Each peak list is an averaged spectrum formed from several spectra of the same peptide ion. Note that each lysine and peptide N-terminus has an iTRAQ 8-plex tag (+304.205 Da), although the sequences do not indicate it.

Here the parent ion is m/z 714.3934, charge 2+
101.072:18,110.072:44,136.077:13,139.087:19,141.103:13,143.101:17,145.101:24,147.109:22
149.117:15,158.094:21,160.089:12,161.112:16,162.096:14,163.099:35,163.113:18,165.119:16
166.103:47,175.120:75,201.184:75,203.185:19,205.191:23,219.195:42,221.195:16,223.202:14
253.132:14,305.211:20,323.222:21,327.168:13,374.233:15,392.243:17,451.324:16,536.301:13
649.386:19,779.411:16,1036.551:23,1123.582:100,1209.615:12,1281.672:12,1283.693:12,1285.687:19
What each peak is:
mz,ion
175.120,y1
1036.551,y9
158.094,y1-NH3
305.211,intact tag
649.386,b4
101.072,immonium Q
392.243,b1
779.411,y6
536.301,b3
ID: SSGIFSLQER
Confidence in the match: 0.90
Alternatives: none close
Bonds covered: 4 of 9; Protein: Biosynthetic arginine decarboxylase (speA, P21170); Protein positions: 436-445

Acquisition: Derived from Escherichia coli. Frag. method: HCD.